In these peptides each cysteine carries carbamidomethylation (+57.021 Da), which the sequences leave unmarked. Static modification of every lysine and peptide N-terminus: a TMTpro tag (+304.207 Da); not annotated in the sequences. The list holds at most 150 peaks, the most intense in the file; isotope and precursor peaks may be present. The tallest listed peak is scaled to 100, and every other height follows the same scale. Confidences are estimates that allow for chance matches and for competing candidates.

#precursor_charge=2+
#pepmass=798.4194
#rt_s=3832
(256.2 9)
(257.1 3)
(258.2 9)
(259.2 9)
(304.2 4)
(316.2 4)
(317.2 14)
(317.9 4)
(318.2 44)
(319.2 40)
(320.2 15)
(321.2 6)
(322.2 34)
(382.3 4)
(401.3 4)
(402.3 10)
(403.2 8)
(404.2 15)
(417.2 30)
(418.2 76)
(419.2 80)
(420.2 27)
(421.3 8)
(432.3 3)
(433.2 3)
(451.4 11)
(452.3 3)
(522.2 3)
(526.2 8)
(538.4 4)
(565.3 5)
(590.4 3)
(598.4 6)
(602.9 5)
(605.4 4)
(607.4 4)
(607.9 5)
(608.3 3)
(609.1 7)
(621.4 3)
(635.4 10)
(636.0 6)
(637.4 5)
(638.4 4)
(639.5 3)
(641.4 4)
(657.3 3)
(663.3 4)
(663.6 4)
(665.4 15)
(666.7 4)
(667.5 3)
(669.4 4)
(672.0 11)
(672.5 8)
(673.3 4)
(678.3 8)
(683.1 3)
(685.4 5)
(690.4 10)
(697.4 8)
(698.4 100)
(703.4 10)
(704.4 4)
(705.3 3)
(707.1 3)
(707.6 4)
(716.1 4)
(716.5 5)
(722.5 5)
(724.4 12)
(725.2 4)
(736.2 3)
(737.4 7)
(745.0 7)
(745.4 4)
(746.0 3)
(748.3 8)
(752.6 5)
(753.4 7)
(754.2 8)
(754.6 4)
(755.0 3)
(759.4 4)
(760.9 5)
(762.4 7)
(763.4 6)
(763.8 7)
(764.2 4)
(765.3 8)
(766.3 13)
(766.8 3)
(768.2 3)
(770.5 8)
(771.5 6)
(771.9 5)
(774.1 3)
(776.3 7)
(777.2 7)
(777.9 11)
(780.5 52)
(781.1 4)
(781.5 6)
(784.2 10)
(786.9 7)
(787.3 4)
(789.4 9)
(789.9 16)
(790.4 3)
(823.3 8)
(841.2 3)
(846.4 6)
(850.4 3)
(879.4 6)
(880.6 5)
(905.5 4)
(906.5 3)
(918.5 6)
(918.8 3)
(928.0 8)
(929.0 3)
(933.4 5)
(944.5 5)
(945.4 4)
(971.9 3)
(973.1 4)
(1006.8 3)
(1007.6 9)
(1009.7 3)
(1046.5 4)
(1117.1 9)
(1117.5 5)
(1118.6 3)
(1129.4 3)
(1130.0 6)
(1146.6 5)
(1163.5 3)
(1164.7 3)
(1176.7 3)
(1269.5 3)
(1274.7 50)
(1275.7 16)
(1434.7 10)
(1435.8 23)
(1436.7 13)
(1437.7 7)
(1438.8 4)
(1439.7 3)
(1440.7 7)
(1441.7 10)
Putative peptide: QQEVEQLDFR 0.90
Modifications: only the fixed ones
Molecular formula: C63[13C]7H111N17[15N]2O23
Mass error: -2.1 ppm
Share of listed intensity explained: 17%
Bonds covered: 6 of 9
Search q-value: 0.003
Source protein: Myosin light chain kinase, smooth muscle (MYLK, Q15746)
Protein positions: 889-898
Identified fragments: 322.2 [y2], 404.2 [y6^2+], 419.2 [y3-H2O], 433.2 [b1], 672.5 [b3-H2O], 678.3 [y5], 690.4 [b3], 918.5 [b5], 1046.5 [b6], 1146.6 [y9-NH3], 1274.7 [b8], 1275.7 [b8 isotope]

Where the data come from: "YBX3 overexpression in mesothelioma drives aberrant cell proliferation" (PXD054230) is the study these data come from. Organism: Homo sapiens. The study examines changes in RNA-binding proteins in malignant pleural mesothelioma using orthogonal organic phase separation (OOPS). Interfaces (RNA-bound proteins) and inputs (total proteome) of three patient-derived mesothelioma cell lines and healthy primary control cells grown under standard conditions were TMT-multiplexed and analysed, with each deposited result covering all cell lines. Conditions of this sample: material: cultured cells; extract: OOPS interface (RNA-bound proteins); mixed conditions: mesothelioma patient-derived cell lines 7T, 8T, 13T and healthy primary control cells. Protease: trypsin. Spectra from Orbitrap Fusion Lumos, fragmentation method CID. The fragment scans are low resolution (about ±0.5 m/z).